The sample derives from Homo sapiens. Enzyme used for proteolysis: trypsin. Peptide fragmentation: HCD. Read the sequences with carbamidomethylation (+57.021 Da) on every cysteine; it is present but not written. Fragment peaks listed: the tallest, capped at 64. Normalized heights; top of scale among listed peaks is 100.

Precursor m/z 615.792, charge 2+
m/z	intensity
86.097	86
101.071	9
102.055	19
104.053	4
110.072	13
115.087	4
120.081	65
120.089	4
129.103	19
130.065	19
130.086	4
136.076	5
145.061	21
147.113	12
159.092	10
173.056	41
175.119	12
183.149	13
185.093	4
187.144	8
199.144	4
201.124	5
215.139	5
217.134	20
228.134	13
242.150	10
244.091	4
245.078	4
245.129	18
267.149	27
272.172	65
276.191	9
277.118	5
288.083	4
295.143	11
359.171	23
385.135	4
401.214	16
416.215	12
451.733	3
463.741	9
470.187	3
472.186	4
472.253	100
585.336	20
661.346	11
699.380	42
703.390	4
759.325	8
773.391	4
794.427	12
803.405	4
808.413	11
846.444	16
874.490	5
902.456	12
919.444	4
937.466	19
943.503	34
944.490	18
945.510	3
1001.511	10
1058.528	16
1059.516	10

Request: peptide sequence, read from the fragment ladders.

Precursor (2+) at m/z 615.792: neutral mass 1229.569 Da.

Here is the y series, read from the C-terminus and starting from water plus a proton (19.018):
y1 175.119: +156.101 = R
y2 272.172: +97.053 = P
y3 401.214: +129.042 = E
y4 472.253: +71.039 = A
y5 585.336: +113.083 = L/I
y6 699.380: +114.044 = N
y7 846.444: +147.064 = F
y8 943.503: +97.059 = P
y9 1058.528: +115.025 = D
Spacing between the final y ion and MH+: 172.05 = a gap consistent with D + G

b fragments, read from the N-terminus, starting with one proton (1.007):
b 173.056: +172.049 = a gap consistent with D + G
b 288.083: +115.027 = D
b 385.135: +97.052 = P
b 759.325: +374.190 = an unassigned stretch

Putting the steps together: (172.049 Da)DPFNLAEPR. This is not a full sequence. L = Leu or Ile.

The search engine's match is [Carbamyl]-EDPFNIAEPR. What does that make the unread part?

172.049: [Carbamyl]-E, 172.048 by calculation
Its calculated mass is 1229.568 Da, and the precursor gives 1229.569.

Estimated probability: 99%
Assigned peaks: 86.097 = imm(L/I), 102.055 = imm(E), 120.081 = imm(F), 145.061 = a1, 173.056 = b1, 175.119 = y1, 217.134 = int PF-CO, 228.134 = int NI, 245.129 = int PF, 272.172 = y2, 288.083 = b2, 359.171 = int PFN, 385.135 = b3, 401.214 = y3, 463.741 = y8-NH3(2+), 472.253 = y4, 585.336 = y5, 699.380 = y6, 759.325 = b6, 846.444 = y7, 943.503 = y8, 1058.528 = y9